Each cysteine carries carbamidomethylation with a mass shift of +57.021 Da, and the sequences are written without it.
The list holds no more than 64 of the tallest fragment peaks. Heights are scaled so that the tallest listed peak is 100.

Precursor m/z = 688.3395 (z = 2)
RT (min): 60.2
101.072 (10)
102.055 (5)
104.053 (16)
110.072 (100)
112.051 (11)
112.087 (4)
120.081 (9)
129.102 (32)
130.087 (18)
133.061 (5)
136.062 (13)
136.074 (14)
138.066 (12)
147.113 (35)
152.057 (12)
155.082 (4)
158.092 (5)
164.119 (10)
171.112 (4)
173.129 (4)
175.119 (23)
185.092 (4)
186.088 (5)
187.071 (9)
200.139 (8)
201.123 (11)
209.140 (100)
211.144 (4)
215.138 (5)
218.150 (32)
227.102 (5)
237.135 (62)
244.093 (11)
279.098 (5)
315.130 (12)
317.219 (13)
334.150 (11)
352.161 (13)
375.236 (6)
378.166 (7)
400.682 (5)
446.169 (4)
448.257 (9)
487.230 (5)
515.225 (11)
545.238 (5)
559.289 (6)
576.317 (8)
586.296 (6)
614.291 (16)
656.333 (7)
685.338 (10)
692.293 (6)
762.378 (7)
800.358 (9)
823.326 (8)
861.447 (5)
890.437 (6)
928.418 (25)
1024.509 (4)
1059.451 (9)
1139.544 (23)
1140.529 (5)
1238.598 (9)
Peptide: HVDYVADQMVAK
How sure: 99%
Other possibilities: none close
PTMs: none
Chemical formula: C60H94N16O19S
Calculated monoisotopic mass: 1374.6602 Da
Precursor error: +3.1 ppm
Explained intensity: 80%
Backbone bonds with an ion: 11 of 11
Protein match: DNA topoisomerase 2 top-2 (top-2, Q23670)
Residues: 359-370
Organism: Caenorhabditis elegans
Neutral mass: 1374.664 Da
Residues the ladder does not order: none
What each peak is: imm(Q) = 101.072, imm(M) = 104.053, imm(H) = 110.072, y_1-H2O = 129.102, y_1-NH3 = 130.087, imm(Y) = 136.074, y_1 = 147.113, internal-VA = 171.112, internal-AD = 187.071, y_2-H2O = 200.139, y_2-NH3 = 201.123, a_2 = 209.140, y_2 = 218.150, b_2 = 237.135, internal-DQ = 244.093, internal-DY = 279.098, internal-ADQ = 315.130, y_3 = 317.219, b_3-H2O = 334.150, b_3 = 352.161, internal-VDY = 378.166, b_7^2 = 400.682, internal-ADQM = 446.169, y_4 = 448.257, a_4 = 487.230, b_4 = 515.225, y_5-NH3 = 559.289, y_5 = 576.317, a_5 = 586.296, b_5 = 614.291, b_6 = 685.338, y_7 = 762.378, b_7 = 800.358, y_8 = 861.447, b_8 = 928.418, y_9 = 1024.509, b_9 = 1059.451, y_10 = 1139.544, b_10-H2O = 1140.529, y_11 = 1238.598

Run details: Species listed for the study: Caenorhabditis elegans and Homo sapiens. Proteins were proteolysed with trypsin. Instrument: Q Exactive HF, HCD.